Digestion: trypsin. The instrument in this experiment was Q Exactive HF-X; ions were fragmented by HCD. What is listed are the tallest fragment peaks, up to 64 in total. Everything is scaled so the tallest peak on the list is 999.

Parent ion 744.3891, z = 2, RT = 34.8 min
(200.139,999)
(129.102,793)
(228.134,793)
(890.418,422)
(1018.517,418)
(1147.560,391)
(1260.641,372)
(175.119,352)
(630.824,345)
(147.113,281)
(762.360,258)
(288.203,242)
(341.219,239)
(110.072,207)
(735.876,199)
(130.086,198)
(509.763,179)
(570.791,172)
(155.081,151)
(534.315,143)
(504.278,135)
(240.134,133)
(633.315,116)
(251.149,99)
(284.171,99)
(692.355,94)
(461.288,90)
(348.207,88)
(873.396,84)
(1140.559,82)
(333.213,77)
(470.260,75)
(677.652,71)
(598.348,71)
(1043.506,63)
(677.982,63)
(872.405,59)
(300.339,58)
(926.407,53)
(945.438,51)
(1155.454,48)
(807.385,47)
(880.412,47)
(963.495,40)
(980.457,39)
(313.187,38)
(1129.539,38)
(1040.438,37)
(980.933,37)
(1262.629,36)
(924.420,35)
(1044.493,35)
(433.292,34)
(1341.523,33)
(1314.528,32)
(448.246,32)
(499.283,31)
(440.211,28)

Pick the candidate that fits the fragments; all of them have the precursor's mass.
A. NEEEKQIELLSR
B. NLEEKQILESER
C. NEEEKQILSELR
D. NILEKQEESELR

Answer: D, NILEKQEESELR. Compare the matched b and y ions: 1 for A, 5 for B, 3 for C and 15 for D.

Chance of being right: 0.99
Peak labels:
175.119  y1
200.139  a2
228.134  b2
288.203  y2
341.219  b3
470.260  b4
504.278  y4
509.763  y8++
598.348  b5
630.824  y10++
633.315  y5
735.876  parent-NH3++
762.360  y6
872.405  y7-H2O
873.396  y7-NH3
890.418  y7
1018.517  y8
1129.539  y9-H2O
1147.560  y9
1260.641  y10